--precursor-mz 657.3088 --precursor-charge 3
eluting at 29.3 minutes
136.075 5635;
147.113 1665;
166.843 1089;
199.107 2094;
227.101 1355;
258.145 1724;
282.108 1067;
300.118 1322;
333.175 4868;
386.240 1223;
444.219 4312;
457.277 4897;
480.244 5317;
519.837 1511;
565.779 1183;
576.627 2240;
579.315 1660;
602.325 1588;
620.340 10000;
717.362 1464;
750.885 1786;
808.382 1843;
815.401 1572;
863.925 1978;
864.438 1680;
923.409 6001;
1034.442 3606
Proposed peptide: KSVAAYPSDQDNDVFGEK (confidence 0.99)
Modifications: none
Elemental formula: C85H128N22O32
Theoretical neutral mass: 1968.9065 Da
Precursor mass error: -1.0 ppm
Matched intensity: 73%
Bond coverage: 9 of 17
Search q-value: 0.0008
From protein: N-terminal acetyltransferase A complex subunit NAT1 (NAT1, P12945)
Protein positions: 667-684
Observed mass: 1968.905 Da
Peptide ends: one end was not made by the enzyme
Marked peaks: b(6) = 620.340 | y(8) = 923.409 | immonium Y = 136.075 | y(4) = 480.244 | b(5) = 457.277 | y(3) = 333.175 | y(9)-NH3 = 1034.442 | b(2)-NH3 = 199.107 | y(7) = 808.382 | y(2)-H2O = 258.145 | y(1) = 147.113 | y(5) = 579.315 | b(6)-H2O = 602.325 | internal-PSD = 300.118 | b(4) = 386.240 | internal-PSD-H2O = 282.108

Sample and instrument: Species sampled: Saccharomyces cerevisiae. Conditions of this sample: strain: BY4741; material: cells; genotype: ARD1-protein A tagged; treatment: bait Ard1p (NatA); extract: IgG affinity purification of translating ribosomes (sel-TRAP). Digestion of the proteins employed trypsin. Instrument: Q Exactive (fragmentation by HCD).